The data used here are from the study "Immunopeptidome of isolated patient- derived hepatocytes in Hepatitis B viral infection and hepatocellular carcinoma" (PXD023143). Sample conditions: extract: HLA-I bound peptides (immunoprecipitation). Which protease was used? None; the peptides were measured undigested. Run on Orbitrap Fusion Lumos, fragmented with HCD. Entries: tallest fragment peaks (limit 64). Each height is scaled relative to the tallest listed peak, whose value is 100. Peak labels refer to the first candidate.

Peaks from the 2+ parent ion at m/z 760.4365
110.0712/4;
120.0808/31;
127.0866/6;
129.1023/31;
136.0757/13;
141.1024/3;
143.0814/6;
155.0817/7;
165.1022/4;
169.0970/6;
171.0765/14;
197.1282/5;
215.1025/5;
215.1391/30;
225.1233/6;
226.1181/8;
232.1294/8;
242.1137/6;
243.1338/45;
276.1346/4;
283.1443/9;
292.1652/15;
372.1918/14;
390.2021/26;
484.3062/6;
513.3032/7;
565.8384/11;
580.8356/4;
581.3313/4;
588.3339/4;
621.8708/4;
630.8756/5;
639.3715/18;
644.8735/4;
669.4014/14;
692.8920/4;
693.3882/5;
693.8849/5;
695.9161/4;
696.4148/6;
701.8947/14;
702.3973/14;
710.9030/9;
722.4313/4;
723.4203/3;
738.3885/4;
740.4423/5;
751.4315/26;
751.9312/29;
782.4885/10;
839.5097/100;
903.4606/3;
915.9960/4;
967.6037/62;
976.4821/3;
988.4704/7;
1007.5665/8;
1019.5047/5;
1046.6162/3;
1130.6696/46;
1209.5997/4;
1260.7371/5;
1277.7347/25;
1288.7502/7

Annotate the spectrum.
232.1294 is y2; 513.3032 is y5; 669.4014 is y6; 782.4885 is y7; 839.5097 is y8; 967.6037 is y9; 484.3062 is y9^2; 1130.6696 is y10; 565.8384 is y10^2; 1277.7347 is y11; 639.3715 is y11^2; 695.9161 is y12^2; 243.1338 is b2; 390.2021 is b3; 738.3885 is b6; 1007.5665 is b8; 588.3339 is b10^2; 1288.7502 is b11; 644.8735 is b11^2; 701.8947 is b12^2; 215.1025 is y2-NH3; 225.1233 is b2-H2O; 372.1918 is b3-H2O; 692.8920 is b12-H2O^2; 693.3882 is b12-NH3^2; 215.1391 is a2; 751.4315 is prec-H2O^2; 141.1024 is internal PA-CO; 169.0970 is internal PA; 292.1652 is internal YK; 120.0808 is F immonium; 136.0757 is Y immonium; 693.8849 is b12-NH3^2 M+1; 696.4148 is y12^2 M+1; 702.3973 is b12^2 M+1; 751.9312 is prec-H2O^2 M+1

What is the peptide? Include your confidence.
ELFYKGIRPAINV 99%

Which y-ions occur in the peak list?
y2, y5, y6, y7, y8, y9, y10, y11 and y12.